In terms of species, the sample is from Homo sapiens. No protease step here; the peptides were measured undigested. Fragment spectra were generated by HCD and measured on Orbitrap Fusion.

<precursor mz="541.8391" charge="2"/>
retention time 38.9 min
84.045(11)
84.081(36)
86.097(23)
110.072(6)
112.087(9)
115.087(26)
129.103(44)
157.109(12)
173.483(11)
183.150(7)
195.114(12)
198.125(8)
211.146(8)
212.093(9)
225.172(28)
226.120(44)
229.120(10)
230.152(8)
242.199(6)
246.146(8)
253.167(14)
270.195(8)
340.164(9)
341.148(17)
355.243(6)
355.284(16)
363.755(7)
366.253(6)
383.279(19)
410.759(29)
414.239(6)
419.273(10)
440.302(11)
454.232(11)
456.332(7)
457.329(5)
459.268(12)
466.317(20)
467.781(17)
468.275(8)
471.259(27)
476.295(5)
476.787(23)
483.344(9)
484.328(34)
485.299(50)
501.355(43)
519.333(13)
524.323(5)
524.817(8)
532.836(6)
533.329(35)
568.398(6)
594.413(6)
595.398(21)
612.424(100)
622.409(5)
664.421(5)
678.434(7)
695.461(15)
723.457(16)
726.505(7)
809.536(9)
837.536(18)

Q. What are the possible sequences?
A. RLITKPQNL
Match confidence: 0.99
Also possible: none in contention

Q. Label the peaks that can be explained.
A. 246.15 y2 | 471.26 y4 | 270.20 b2 | 383.28 b3 | 484.33 b4 | 612.42 b5 | 355.24 b6^2 | 837.54 b7 | 419.27 b7^2 | 476.30 b8^2 | 229.12 y2-NH3 | 454.23 y4-NH3 | 253.17 b2-NH3 | 366.25 b3-NH3 | 466.32 b4-H2O | 594.41 b5-H2O | 595.40 b5-NH3 | 410.76 b7-NH3^2 | 467.78 b8-NH3^2 | 242.20 a2 | 355.28 a3 | 456.33 a4 | 532.84 prec-H2O^2 | 533.33 prec-NH3^2 | 198.13 internal-PQ-CO | 226.12 internal-PQ | 230.15 internal-TK | 340.16 internal-PQN | 84.05 imm(Q-NH3) | 84.08 imm(K-NH3) | 86.10 imm(L/I) | 112.09 imm(R-NH3)

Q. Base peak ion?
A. m/z: 612.424 | Ion: b5 | Description: the first 5 residues (RLITK), charge 1+

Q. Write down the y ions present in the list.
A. y2 and y4.

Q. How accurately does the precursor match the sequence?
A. The computed m/z is 541.8377; the error is therefore +2.6 ppm.